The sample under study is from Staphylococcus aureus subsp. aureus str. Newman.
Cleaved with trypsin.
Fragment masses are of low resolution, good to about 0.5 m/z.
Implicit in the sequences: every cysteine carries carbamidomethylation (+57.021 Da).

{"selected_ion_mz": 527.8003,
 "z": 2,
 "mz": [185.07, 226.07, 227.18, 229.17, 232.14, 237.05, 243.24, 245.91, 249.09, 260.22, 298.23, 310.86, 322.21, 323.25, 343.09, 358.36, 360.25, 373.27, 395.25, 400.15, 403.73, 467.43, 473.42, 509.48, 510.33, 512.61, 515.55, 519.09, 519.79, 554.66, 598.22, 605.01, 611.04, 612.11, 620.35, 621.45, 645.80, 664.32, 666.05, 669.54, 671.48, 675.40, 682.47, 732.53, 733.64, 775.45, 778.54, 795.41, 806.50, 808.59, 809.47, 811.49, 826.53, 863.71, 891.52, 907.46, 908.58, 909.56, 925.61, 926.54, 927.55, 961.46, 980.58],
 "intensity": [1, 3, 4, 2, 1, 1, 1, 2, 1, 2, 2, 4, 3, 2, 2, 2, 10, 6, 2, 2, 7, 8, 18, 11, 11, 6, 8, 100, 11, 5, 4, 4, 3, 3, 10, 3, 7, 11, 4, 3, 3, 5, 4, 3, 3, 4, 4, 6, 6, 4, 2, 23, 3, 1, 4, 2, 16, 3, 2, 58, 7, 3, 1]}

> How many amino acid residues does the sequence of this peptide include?
It contains 8 residues.

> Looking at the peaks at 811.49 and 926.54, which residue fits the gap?
The residue mass of aspartate (D) is 115.03, which matches the gap of 115.05.

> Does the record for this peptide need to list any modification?
No, none.

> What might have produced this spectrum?
  KDFYQLLK (99%)

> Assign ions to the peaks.
* 226.07 = b2-H2O
* 227.18 = b2-NH3
* 260.22 = y2
* 519.09 = precursor-H2O^2+
* 664.32 = y5 or b5-H2O
* 682.47 = b5
* 778.54 = b6-NH3
* 795.41 = b6
* 811.49 = y6
* 891.52 = b7-NH3
* 908.58 = b7
* 926.54 = y7
* 927.55 = y7 isotope

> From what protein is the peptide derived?
Antitoxin (stbD, A0A0H3KAD9), residues 11 to 18.

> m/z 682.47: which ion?
m/z 682.47 corresponds to b5, i.e. the first 5 residues (KDFYQ), charge 1+.

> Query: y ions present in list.
y2, y6 and y7.